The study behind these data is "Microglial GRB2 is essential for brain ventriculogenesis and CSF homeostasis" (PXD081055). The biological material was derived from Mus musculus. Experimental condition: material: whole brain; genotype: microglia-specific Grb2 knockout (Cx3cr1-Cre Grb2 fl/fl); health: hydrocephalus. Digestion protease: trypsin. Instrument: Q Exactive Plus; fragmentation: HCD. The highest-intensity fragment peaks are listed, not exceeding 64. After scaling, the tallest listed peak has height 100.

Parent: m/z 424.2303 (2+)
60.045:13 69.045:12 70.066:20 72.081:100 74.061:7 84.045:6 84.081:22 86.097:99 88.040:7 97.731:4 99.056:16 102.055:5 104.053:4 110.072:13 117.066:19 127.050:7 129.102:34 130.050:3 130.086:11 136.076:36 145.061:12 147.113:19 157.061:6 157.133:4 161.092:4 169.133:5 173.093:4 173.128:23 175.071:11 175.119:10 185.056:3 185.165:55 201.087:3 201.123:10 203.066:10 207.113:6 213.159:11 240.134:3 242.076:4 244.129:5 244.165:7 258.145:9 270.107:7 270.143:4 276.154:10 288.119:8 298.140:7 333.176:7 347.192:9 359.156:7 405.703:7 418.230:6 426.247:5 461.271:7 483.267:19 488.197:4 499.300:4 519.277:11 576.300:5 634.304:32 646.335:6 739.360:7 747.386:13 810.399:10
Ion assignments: 147.113 -> y1 +K | 276.154 -> y2 +E | 347.192 -> y3 +A | 418.230 -> y4 +A | 519.277 -> y5 +T | 634.304 -> y6 +D | 747.386 -> y7 +L | 213.159 -> b2 +VL | 129.102 -> y1-H2O | 130.086 -> y1-NH3 | 258.145 -> y2-H2O | 185.165 -> a2 | 173.093 -> internal-TA | 201.087 -> internal-AE | 244.129 -> internal-TAA | 270.107 -> internal-DTA-H2O | 288.119 -> internal-DTA | 359.156 -> internal-DTAA | 72.081 -> Imm-V | 74.061 -> Imm-T | 84.045 -> Imm-E-H2O | 84.081 -> Imm-K-NH3 | 86.097 -> Imm-L/I | 88.040 -> Imm-D | 102.055 -> Imm-E
Rank 1: VLDTAAEK isolated at M+1 (prob. 0.90); else SLENKEK (prob. 0.05)
Chemical formula: C36H63N9O14; Intensity explained: 58%; Cleavages seen: 7 of 7; Neutral mass: 846.446 Da (M+1 peak)
Likely also present: GSDSIAYDKGEK, 3+, precursor 423.87. Ions: 145.061 -> b2 | 333.176 -> y3 | 461.271 -> y4 | 576.300 -> y5 | 739.360 -> y6 | 810.399 -> y7